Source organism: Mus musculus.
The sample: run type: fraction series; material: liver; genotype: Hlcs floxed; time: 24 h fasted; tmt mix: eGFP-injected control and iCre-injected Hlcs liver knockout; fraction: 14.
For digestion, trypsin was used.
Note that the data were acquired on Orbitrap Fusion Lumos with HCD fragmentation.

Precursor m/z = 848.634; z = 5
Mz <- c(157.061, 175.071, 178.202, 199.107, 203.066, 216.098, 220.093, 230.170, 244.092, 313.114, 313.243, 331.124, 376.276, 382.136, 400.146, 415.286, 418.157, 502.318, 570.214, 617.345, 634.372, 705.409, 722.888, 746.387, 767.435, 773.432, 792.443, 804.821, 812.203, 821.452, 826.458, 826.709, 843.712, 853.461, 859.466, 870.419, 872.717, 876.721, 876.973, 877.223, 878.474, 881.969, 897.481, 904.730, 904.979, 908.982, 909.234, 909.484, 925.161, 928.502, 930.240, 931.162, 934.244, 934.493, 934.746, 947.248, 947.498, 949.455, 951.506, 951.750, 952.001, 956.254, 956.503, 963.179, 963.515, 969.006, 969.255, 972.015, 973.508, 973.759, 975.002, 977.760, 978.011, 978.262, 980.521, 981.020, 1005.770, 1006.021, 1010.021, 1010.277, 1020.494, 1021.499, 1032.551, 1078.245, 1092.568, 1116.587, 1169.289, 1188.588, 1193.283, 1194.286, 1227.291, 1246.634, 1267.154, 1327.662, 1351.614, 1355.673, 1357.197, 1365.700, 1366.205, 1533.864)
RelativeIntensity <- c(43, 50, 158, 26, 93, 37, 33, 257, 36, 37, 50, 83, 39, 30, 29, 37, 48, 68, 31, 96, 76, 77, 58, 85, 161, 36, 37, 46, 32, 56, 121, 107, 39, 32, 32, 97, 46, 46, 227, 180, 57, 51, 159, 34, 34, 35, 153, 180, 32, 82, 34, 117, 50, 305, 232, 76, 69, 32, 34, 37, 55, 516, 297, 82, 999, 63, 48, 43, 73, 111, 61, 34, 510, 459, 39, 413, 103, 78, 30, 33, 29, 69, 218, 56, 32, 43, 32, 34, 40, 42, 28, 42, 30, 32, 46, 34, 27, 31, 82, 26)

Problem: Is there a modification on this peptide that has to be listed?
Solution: Yes, a TMT 6/10/11-plex tag on K11, a TMT 6/10/11-plex tag on K19, a TMT 6/10/11-plex tag on K27 and a TMT 6/10/11-plex tag on K35.

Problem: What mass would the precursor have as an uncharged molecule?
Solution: 4238.134 Da, obtained as 5 × (m/z − 1.00728).

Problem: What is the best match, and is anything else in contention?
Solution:
1. SDQSSTEDSGK(tmt)PTGGNSGK(tmt)PTGGDSGK(tmt)PTEAGSNK(tmt) | high, 99%

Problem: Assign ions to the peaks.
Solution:
mz,ion
376.276,y(1)
634.372,y(4)
705.409,y(5)
1032.551,y(8)
1533.864,y(11)
767.435,y(11)++
853.461,y(13)++
881.969,y(14)++
981.020,y(16)++
773.432,y(17)+++
792.443,y(18)+++
821.452,y(19)+++
859.466,y(20)+++
878.474,y(21)+++
897.481,y(22)+++
931.162,y(23)+++
963.515,y(24)+++
203.066,b(2)
331.124,b(3)
418.157,b(4)
1351.614,b(11)
1188.588,b(20)++
617.345,y(4)-NH3
972.015,y(16)-H2O++
313.114,b(3)-H2O
400.146,b(4)-H2O
175.071,a(2)
216.098,int TGG
502.318,int SGK(tmt)
230.170,whole tag

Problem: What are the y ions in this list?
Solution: y1, y4, y5, y8, y11, y13, y14, y16, y17, y18, y19, y20, y21, y22, y23 and y24.